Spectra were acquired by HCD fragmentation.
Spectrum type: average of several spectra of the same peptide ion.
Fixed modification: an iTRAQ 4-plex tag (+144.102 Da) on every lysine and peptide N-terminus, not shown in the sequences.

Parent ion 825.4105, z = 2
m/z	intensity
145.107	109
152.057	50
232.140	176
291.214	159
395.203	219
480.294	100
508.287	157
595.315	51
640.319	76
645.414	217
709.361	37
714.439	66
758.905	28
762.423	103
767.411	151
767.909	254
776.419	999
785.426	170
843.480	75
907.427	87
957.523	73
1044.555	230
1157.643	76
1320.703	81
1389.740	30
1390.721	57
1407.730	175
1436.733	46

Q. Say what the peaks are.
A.
- 291.214: y1
- 645.414: y4
- 232.140: b1
- 395.203: b2
- 508.287: b3
- 595.315: b4
- 709.361: b5
- 714.439: y5-H3PO4
- 843.480: y6-H3PO4
- 957.523: y7-H3PO4
- 1044.555: y8-H3PO4
- 1157.643: y9-H3PO4
- 1320.703: y10-H3PO4
- 907.427: b7-H3PO4
- 480.294: a3
- 776.419: parent-H3PO4++
- 145.107: intact tag

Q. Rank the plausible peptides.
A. SYLSNES(ph)PTRK, near certain

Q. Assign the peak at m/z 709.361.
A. Identity of m/z 709.361: b5 - the first 5 residues (SYLSN), charge 1+.

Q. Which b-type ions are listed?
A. b1, b2, b3, b4 and b5.

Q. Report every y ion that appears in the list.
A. y1 and y4.